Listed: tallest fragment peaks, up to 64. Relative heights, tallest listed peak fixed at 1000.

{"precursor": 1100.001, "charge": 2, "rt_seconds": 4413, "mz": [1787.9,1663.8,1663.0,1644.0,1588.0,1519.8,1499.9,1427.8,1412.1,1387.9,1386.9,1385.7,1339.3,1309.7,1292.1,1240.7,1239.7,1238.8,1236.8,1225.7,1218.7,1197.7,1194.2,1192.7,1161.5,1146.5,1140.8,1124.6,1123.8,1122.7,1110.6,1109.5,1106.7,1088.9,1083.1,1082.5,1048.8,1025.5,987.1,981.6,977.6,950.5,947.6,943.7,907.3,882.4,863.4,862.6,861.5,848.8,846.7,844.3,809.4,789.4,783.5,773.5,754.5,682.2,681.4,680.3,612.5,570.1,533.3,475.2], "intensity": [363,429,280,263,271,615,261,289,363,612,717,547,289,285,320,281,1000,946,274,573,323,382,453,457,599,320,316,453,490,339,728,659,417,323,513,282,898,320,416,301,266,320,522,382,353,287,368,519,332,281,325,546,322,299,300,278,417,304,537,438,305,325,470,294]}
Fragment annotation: 533.3 is y5, 680.3 is y6, 809.4 is y7, 1110.6 is y10, 1239.7 is y11, 1386.9 is y12, 1499.9 is y13, 1787.9 is y16, 1519.8 is b14, 977.6 is y9-H2O, 1240.7 is y11 isotope, 1387.9 is y12 isotope
Top hit: GPAWSNSLFEDN[+0.9840]AEFGLGMR (tentative, 60%); else GPAWSN[+0.9840]SLFEDNAEFGLGMR (doubtful, 20%)
Positional isomers that this scan does not fully resolve.
Observed mass: 2197.987 Da

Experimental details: In terms of species, the sample is from Cutibacterium granulosum DSM 20700. For digestion, trypsin was used. Mass spectrometer: Orbitrap Fusion Lumos. Fragmentation method: CID. Expect fragment mass errors of up to 0.5 m/z.